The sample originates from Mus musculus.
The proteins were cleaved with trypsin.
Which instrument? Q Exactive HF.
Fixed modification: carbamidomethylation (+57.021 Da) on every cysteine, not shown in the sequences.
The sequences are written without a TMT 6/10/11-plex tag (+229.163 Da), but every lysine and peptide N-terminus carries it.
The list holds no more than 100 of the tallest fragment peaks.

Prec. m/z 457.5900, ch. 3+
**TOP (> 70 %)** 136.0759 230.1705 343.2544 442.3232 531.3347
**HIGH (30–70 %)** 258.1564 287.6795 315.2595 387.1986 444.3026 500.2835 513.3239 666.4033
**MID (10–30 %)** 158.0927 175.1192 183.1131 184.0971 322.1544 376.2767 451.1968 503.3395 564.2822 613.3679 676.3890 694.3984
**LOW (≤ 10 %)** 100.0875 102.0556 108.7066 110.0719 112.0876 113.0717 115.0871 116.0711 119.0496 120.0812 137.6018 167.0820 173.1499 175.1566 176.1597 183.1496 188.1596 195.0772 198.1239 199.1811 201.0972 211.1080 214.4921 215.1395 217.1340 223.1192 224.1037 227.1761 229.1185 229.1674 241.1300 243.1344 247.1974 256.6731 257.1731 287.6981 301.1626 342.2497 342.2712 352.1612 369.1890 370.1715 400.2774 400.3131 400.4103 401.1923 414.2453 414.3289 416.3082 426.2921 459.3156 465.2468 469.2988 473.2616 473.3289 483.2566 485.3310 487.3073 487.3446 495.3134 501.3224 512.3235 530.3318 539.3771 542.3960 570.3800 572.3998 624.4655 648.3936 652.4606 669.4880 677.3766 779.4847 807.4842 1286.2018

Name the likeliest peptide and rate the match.
ITSYLLEM(+15.99)R
Confidence in the match: 0.99

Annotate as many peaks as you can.
102.0556 -> imm(E), 112.0876 -> imm(R-NH3), 136.0759 -> imm(Y), 158.0927 -> y1-NH3, 175.1192 -> y1, 199.1811 -> internal-LL-CO, 215.1395 -> internal-LE-CO, 227.1761 -> internal-LL, 230.1705 -> cleaved tag, 243.1344 -> internal-LE, 258.1564 -> y2-CH4SO, 315.2595 -> a1, 322.1544 -> y2, 343.2544 -> b1, 387.1986 -> y3-CH4SO, 416.3082 -> a2, 426.2921 -> b2-H2O, 444.3026 -> b2, 451.1968 -> y3, 500.2835 -> y4-CH4SO, 503.3395 -> a3, 513.3239 -> b3-H2O, 531.3347 -> b3, 564.2822 -> y4, 613.3679 -> y5-CH4SO, 666.4033 -> a4, 676.3890 -> b4-H2O, 694.3984 -> b4, 779.4847 -> a5, 807.4842 -> b5